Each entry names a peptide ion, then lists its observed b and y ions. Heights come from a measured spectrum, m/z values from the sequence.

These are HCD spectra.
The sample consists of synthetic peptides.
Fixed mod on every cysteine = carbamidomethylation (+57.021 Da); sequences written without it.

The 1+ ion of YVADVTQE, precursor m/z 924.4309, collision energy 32
x: 449.203, height: 100, assignment: b4
x: 263.139, height: 93, assignment: b2
x: 377.167, height: 29, assignment: y3
x: 276.119, height: 25, assignment: y2
x: 334.176, height: 21, assignment: b3
x: 548.271, height: 19, assignment: b5
x: 649.319, height: 14, assignment: b6

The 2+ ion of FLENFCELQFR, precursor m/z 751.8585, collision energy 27
x: 852.403, height: 100, assignment: y6
x: 1242.557, height: 87, assignment: y9
x: 1113.515, height: 74, assignment: y8
x: 261.160, height: 68, assignment: b2
x: 999.472, height: 50, assignment: y7
x: 450.246, height: 37, assignment: y3
x: 692.373, height: 37, assignment: y5
x: 322.187, height: 33, assignment: y2
x: 563.330, height: 29, assignment: y4
x: 390.202, height: 19, assignment: b3
x: 175.119, height: 14, assignment: y1
x: 651.314, height: 13, assignment: b5
x: 504.245, height: 11, assignment: b4
x: 621.782, height: 10, assignment: y9++
x: 678.324, height: 9, assignment: y10++
x: 500.239, height: 7, assignment: y7++
x: 1355.641, height: 4, assignment: y10
x: 557.261, height: 3, assignment: y8++
x: 426.705, height: 2, assignment: y6++
x: 811.344, height: 2, assignment: b6
x: 940.387, height: 2, assignment: b7
x: 1181.530, height: 2, assignment: b9

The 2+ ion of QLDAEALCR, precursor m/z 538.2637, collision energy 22
x: 519.271, height: 100, assignment: y4
x: 834.377, height: 58, assignment: y7
x: 648.313, height: 51, assignment: y5
x: 448.234, height: 44, assignment: y3
x: 335.150, height: 35, assignment: y2
x: 242.150, height: 29, assignment: b2
x: 719.350, height: 21, assignment: y6
x: 417.692, height: 11, assignment: y7++
x: 175.119, height: 10, assignment: y1
x: 357.177, height: 6, assignment: b3
x: 360.179, height: 6, assignment: y6++
x: 428.214, height: 4, assignment: b4
x: 557.257, height: 4, assignment: b5
x: 947.461, height: 4, assignment: y8
x: 474.234, height: 2, assignment: y8++
x: 628.294, height: 2, assignment: b6
x: 741.378, height: 2, assignment: b7
x: 324.660, height: 1, assignment: y5++

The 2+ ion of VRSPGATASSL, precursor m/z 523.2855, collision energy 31
x: 740.405, height: 100, assignment: b8
x: 827.437, height: 96, assignment: b9
x: 219.134, height: 91, assignment: y2
x: 669.368, height: 72, assignment: b7
x: 914.469, height: 54, assignment: b10
x: 568.320, height: 53, assignment: b6
x: 132.102, height: 46, assignment: y1
x: 335.188, height: 28, assignment: b7++
x: 370.706, height: 21, assignment: b8++
x: 306.166, height: 18, assignment: y3
x: 414.222, height: 12, assignment: b9++
x: 497.283, height: 12, assignment: b5

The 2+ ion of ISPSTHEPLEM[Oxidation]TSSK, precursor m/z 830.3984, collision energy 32
x: 730.340, height: 100, assignment: y13++
x: 908.439, height: 55, assignment: y8
x: 773.856, height: 27, assignment: y14++
x: 752.357, height: 22, assignment: b7
x: 1037.482, height: 16, assignment: y9
x: 1174.541, height: 12, assignment: y10
x: 234.145, height: 10, assignment: y2
x: 587.774, height: 10, assignment: y10++
x: 638.298, height: 9, assignment: y11++
x: 422.225, height: 8, assignment: y4
x: 623.315, height: 8, assignment: b6
x: 321.177, height: 7, assignment: y3
x: 681.814, height: 7, assignment: y12++
x: 569.260, height: 5, assignment: y5
x: 201.123, height: 4, assignment: b2
x: 147.113, height: 3, assignment: y1
x: 1091.537, height: 3, assignment: b10
x: 1275.589, height: 3, assignment: y11
x: 1459.673, height: 3, assignment: y13
x: 811.387, height: 2, assignment: y7
x: 962.494, height: 2, assignment: b9
x: 1362.621, height: 2, assignment: y12

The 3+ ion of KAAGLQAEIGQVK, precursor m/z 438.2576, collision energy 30
x: 431.261, height: 100, assignment: y4
x: 544.345, height: 87, assignment: y5
x: 441.282, height: 82, assignment: b5
x: 744.425, height: 50, assignment: y7
x: 328.198, height: 40, assignment: b4
x: 569.341, height: 39, assignment: b6
x: 673.388, height: 38, assignment: y6
x: 246.181, height: 27, assignment: y2
x: 640.378, height: 26, assignment: b7
x: 769.420, height: 20, assignment: b8
x: 147.113, height: 14, assignment: y1
x: 271.176, height: 12, assignment: b3
x: 272.676, height: 6, assignment: y5++
x: 285.174, height: 6, assignment: b6++
x: 200.139, height: 5, assignment: b2
x: 374.240, height: 5, assignment: y3
x: 320.692, height: 4, assignment: b7++
x: 221.145, height: 2, assignment: b5++

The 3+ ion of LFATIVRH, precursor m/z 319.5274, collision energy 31
x: 411.246, height: 100, assignment: y3
x: 625.378, height: 86, assignment: y5
x: 156.077, height: 76, assignment: y1
x: 524.330, height: 63, assignment: y4
x: 696.415, height: 35, assignment: y6
x: 312.178, height: 18, assignment: y2
x: 313.193, height: 18, assignment: y5++
x: 262.669, height: 16, assignment: y4++
x: 261.160, height: 5, assignment: b2
x: 348.711, height: 4, assignment: y6++

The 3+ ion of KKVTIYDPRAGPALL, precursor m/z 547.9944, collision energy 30
x: 699.399, height: 100, assignment: b13++
x: 755.941, height: 66, assignment: b14++
x: 132.102, height: 49, assignment: y1
x: 848.488, height: 34, assignment: b7
x: 245.186, height: 14, assignment: y2
x: 615.354, height: 10, assignment: b11++
x: 129.102, height: 9, assignment: b2++
x: 356.266, height: 7, assignment: b3
x: 570.397, height: 7, assignment: b5
x: 257.197, height: 6, assignment: b2
x: 794.488, height: 5, assignment: y8
x: 733.461, height: 3, assignment: b6
x: 424.747, height: 2, assignment: b7++
x: 457.313, height: 2, assignment: b4
x: 663.880, height: 1, assignment: b12++

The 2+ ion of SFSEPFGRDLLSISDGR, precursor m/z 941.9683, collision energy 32
x: 232.140, height: 100, assignment: y2
x: 716.881, height: 45, assignment: y13++
x: 1651.796, height: 36, assignment: b15
x: 860.484, height: 18, assignment: y8
x: 1023.453, height: 14, assignment: b9
x: 235.108, height: 9, assignment: b2
x: 175.119, height: 8, assignment: y1
x: 634.315, height: 7, assignment: y6
x: 322.140, height: 6, assignment: b3
x: 975.511, height: 6, assignment: y9
x: 434.199, height: 5, assignment: y4
x: 747.400, height: 4, assignment: y7
x: 1249.621, height: 4, assignment: b11
x: 347.167, height: 3, assignment: y3
x: 547.283, height: 3, assignment: y5
x: 781.402, height: 3, assignment: y14++
x: 824.918, height: 3, assignment: y15++
x: 908.426, height: 3, assignment: b8
x: 1336.653, height: 3, assignment: b12
x: 1449.737, height: 3, assignment: b13
x: 594.820, height: 2, assignment: y11++
x: 1136.537, height: 2, assignment: b10
x: 1536.769, height: 2, assignment: b14
x: 451.182, height: 1, assignment: b4
x: 898.452, height: 1, assignment: y16++

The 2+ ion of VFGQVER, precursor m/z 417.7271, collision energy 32
x: 588.310, height: 100, assignment: y5
x: 735.378, height: 48, assignment: y6
x: 175.119, height: 20, assignment: y1
x: 403.230, height: 8, assignment: y3
x: 247.144, height: 6, assignment: b2
x: 531.293, height: 6, assignment: b5
x: 304.166, height: 5, assignment: b3
x: 368.193, height: 2, assignment: y6++

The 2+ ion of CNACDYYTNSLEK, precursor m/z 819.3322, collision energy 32
x: 346.118, height: 100, assignment: b3
x: 275.081, height: 94, assignment: b2
x: 691.362, height: 58, assignment: y6
x: 1292.546, height: 58, assignment: y10
x: 854.425, height: 51, assignment: y7
x: 1363.583, height: 51, assignment: y11
x: 1132.516, height: 49, assignment: y9
x: 1017.489, height: 43, assignment: y8
x: 590.314, height: 29, assignment: y5
x: 476.271, height: 22, assignment: y4
x: 147.113, height: 18, assignment: y1
x: 276.155, height: 14, assignment: y2
x: 389.239, height: 14, assignment: y3
x: 621.176, height: 9, assignment: b5
x: 506.149, height: 8, assignment: b4

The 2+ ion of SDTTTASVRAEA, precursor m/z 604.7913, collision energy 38
x: 703.373, height: 100, assignment: y7
x: 804.421, height: 97, assignment: y8
x: 632.336, height: 90, assignment: y6
x: 203.066, height: 52, assignment: b2
x: 905.469, height: 44, assignment: y9
x: 304.114, height: 21, assignment: b3
x: 545.304, height: 20, assignment: y5
x: 446.236, height: 19, assignment: y4
x: 1006.516, height: 14, assignment: y10
x: 919.448, height: 3, assignment: b9
x: 290.135, height: 1, assignment: y3
x: 405.162, height: 1, assignment: b4